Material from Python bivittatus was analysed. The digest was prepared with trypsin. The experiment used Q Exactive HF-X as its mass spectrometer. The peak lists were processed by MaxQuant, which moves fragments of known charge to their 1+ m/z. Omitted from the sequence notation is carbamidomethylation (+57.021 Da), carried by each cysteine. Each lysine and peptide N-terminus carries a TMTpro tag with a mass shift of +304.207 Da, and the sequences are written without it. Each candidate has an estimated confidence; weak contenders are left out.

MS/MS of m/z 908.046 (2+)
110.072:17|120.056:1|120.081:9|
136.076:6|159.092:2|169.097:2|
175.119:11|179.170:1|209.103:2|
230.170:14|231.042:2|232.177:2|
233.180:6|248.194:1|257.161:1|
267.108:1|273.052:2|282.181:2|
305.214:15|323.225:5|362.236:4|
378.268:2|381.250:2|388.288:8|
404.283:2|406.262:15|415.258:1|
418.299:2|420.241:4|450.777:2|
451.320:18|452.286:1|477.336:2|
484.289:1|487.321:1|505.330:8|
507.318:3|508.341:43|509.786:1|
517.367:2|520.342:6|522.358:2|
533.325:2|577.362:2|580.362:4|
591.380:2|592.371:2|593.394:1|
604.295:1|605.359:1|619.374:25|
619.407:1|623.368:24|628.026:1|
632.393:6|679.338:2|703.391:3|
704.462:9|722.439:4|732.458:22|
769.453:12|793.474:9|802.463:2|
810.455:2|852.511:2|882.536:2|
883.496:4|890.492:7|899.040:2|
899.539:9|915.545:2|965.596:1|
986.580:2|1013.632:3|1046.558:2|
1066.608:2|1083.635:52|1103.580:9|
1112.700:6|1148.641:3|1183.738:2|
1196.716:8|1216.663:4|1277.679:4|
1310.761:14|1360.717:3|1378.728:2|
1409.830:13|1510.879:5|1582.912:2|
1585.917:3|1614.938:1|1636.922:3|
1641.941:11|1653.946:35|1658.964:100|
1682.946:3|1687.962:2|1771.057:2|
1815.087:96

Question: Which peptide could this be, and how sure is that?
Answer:
1. TVNIPALVAMNLVR | 0.99

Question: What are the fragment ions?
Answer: 175.12: y1, 257.16: y2-NH3, 282.18: int. IPA, 305.21: cleaved tag, 378.27: a1, 381.25: int. PALV, 406.26: b1, 452.29: int. PALVA, 477.34: a2, 484.29: y4-NH3, 487.32: b2-H2O, 505.33: b2, 591.38: a3, 619.37: b3, 703.39: y6, 704.46: a4, 732.46: b4, 802.46: y7, 882.54: b6-H2O, 899.04: prec-H2O++, 899.54: prec-NH3++, 915.55: y8, 986.58: y9, 1013.63: b7, 1066.61: y10-NH3, 1083.64: y10, 1112.70: b8, 1183.74: b9, 1196.72: y11, 1310.76: y12, 1409.83: y13, 1815.09: prec

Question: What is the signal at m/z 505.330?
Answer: The identity of the m/z 505.330 peak is b2: the first 2 residues (TV), charge 1+.

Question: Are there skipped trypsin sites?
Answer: Zero missed sites.

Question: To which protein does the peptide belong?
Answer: Lysosome membrane protein 2 (SCARB2, A0A9F2WLS3), residues 108 to 121.